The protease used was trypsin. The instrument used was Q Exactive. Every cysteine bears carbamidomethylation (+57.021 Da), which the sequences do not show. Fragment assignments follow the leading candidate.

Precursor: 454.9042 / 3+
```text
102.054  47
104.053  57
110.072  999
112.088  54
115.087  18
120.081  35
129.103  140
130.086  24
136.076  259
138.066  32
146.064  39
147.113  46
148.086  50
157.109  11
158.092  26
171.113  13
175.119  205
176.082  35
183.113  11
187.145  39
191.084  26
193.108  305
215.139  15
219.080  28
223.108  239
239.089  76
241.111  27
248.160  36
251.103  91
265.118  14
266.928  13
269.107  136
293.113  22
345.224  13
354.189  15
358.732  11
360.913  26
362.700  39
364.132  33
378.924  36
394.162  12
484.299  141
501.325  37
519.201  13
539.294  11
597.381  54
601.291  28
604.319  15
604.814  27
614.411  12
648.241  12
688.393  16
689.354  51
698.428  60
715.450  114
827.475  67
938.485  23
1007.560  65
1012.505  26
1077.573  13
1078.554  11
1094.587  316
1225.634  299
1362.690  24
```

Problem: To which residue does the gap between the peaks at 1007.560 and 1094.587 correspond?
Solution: The gap equals 87.027 and corresponds to serine (S), which has a residue mass of 87.032.

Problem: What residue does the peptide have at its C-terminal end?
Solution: R = arginine.

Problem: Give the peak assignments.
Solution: y1 (175.119) | y4 (501.325) | y5 (614.411) | y6 (715.450) | y8 (1007.560) | y9 (1094.587) | y10 (1225.634) | b2 (269.107) | b4 (519.201) | b5 (648.241) | y1-H2O (157.109) | y1-NH3 (158.092) | y4-NH3 (484.299) | y5-NH3 (597.381) | y6-NH3 (698.428) | y7-NH3 (827.475) | y9-NH3 (1077.573) | y9-NH3^2 (539.294) | y10-H2O^2 (604.319) | y10-NH3^2 (604.814) | b4-H2O^2 (251.103) | a2 (241.111) | parent (1362.690) | LG internal (171.113) | TL-CO internal (187.145) | MS-CO internal (191.084) | TL internal (215.139) | MS internal (219.080) | YE-CO internal (265.118) | YE internal (293.113) | YET internal (394.162) | imm(E) (102.054) | imm(M) (104.053) | imm(H) (110.072) | imm(R-NH3) (112.088) | imm(Y) (136.076)

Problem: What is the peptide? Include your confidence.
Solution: HMSYETLGLRR
Estimated confidence: 0.99

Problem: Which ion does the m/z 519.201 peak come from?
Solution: At m/z 519.201 the ion is b4, which denotes the first 4 residues (HMSY), charge 1+.

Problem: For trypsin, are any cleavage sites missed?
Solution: Missed cleavages: 1; C-terminal to R10.